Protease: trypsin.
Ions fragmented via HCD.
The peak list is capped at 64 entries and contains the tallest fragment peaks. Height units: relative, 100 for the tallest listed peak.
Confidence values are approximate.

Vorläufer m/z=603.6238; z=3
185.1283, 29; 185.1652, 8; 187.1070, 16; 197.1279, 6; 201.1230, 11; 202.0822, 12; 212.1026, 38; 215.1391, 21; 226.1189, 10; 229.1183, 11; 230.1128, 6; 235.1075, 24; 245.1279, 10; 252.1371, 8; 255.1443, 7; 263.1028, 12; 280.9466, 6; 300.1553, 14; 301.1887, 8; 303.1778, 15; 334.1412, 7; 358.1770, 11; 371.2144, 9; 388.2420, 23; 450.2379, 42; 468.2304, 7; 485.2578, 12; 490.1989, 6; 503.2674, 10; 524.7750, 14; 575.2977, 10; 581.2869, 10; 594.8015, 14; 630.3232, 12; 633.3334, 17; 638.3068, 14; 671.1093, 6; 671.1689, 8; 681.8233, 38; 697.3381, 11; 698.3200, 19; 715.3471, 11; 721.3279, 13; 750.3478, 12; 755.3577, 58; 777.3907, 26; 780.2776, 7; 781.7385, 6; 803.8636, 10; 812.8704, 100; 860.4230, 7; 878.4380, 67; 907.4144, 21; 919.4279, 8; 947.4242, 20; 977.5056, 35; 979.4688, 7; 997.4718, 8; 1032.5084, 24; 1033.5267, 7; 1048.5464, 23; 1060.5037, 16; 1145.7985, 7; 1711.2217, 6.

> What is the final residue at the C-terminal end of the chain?
R, arginine.

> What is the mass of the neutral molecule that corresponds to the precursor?
1807.850 Da = 3 × (m/z − 1.00728).

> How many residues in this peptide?
The peptide is 16 residues long.

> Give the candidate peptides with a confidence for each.
AIDFSNFDALPDDGRR (very high, 99%)

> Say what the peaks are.
812.8704 [y14++], 755.3577 [y13++], 450.2379 [y8++], 681.8233 [y12++], 185.1283 [b2], 235.1075 [FS internal], 388.2420 [y3], 698.3200 [y6-NH3], 638.3068 [y11++], 300.1553 [b3], 263.1028 [DF internal], 202.0822 [SN internal], 485.2578 [y4-H2O], 697.3381 [y6-H2O], 229.1183 [ID internal], 715.3471 [y6], 201.1230 [ID-CO internal], 358.1770 [y6++], 581.2869 [y10++], 503.2674 [y4], 803.8636 [y14-H2O++], 371.2144 [y3-NH3], 997.4718 [y9-NH3], 252.1371 [y4++], 334.1412 [FDA internal]

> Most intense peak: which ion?
m/z 812.8704 represents y14++, namely the last 14 residues (DFSNFDALPDDGRR), charge 2+.

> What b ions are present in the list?
b2 and b3.

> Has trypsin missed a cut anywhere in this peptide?
1, on the C-terminal side of R15.

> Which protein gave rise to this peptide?
Haem-binding domain-containing protein (CT1563, Q8KC63), residues 82 to 97.